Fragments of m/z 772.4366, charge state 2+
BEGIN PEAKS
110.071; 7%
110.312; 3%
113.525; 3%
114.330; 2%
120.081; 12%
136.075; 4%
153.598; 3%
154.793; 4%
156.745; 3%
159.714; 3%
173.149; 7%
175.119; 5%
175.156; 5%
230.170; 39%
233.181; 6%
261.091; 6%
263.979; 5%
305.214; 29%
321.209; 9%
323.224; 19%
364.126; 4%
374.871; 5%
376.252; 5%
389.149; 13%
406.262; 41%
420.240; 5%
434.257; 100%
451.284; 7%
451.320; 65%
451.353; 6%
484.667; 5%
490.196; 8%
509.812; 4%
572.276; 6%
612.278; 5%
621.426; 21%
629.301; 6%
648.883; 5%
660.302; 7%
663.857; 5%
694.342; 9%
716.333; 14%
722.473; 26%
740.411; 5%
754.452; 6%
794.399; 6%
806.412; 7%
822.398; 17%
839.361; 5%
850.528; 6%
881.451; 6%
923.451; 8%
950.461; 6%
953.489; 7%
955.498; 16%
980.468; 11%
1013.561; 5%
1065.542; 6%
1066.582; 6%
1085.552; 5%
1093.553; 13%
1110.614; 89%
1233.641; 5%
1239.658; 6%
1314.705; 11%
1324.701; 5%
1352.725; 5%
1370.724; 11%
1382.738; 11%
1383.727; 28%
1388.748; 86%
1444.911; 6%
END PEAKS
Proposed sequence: (tmtpro)-EPM(diox)QTGIK(tmtpro)
Conf.: 90%
Theoretical neutral mass: 1542.8573 Da
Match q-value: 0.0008
Annotated peaks:
261.091,int(PM(diox))
305.214,whole tag
389.149,int(PM(diox)Q)
406.262,a1
434.257,b1
451.320,y1
490.196,int(PM(diox)QT)
621.426,y3
660.302,int(PM(diox)QTGI)
694.342,b3
722.473,y4
794.399,a4
822.398,b4
850.528,y5
923.451,b5
980.468,b6
1013.561,y6
1093.553,b7
1110.614,y7

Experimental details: Source species: Mus musculus. Proteomic atlas of aging across eight mouse tissues (aorta, brain, heart, kidney, liver, lung, gastrocnemius muscle, abdominal skin) from male mice aged 6, 15, 24 and 30 months, with 4 biological replicates per age. Whole-tissue lysates and, for five tissues, a low-soluble protein-enriched fraction were analysed with TMT16plex labelling, so each multiplexed run combines all ages. Sample details: strain: C57BL/6J; genotype: wild type; mixed in run: ages 6, 15, 24 and 30 months. The sample was digested using trypsin. Instrument for these spectra: Orbitrap Fusion Lumos.